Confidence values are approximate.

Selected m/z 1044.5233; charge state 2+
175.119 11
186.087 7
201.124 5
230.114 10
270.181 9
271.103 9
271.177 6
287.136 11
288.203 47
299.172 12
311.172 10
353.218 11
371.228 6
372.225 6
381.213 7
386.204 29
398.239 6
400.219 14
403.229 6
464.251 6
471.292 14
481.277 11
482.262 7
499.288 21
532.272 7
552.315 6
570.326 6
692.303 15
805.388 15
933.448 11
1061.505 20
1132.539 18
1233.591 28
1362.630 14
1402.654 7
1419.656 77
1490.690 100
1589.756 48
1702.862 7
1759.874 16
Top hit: VTQGLVAGETAQQIC[+57.0215]EDLR
Estimated probability: 0.99
Molecular formula: C86H146N26O32S | Calculated mass: 2087.0317 Da | Mass error: +0.2 ppm | Intensity explained: 89% | Protein match: Granulysin (GNLY, P22749) | Order not shown by the fragments: V1-T2
Ion assignments:
* 175.119 = y1
* 288.203 = y2
* 403.229 = y3
* 532.272 = y4
* 692.303 = y5
* 805.388 = y6
* 933.448 = y7
* 1061.505 = y8
* 1132.539 = y9
* 1233.591 = y10
* 1362.630 = y11
* 1419.656 = y12
* 1490.690 = y13
* 1589.756 = y14
* 1759.874 = y16
* 201.124 = b2
* 386.204 = b4
* 499.288 = b5
* 271.177 = y2-NH3
* 311.172 = b3-H2O
* 481.277 = b5-H2O
* 482.262 = b5-NH3
* 471.292 = a5
* 186.087 = internal QG
* 230.114 = internal TQ
* 270.181 = internal GLV
* 287.136 = internal TQG
* 299.172 = internal QGL
* 398.239 = internal QGLV
* 400.219 = internal TQGL

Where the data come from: The material is from Homo sapiens. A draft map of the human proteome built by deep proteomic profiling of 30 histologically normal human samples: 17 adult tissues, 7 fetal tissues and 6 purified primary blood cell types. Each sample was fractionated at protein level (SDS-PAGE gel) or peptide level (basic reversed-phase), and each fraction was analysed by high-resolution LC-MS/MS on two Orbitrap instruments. Recorded for this sample: clinical group: histologically normal; time: adult; material: natural killer cells; extract: SDS-PAGE gel protein fractionation; method: gel fractionation, LTQ Orbitrap Elite; fraction: 23. The digesting enzyme was trypsin. Note that fragmentation was by HCD.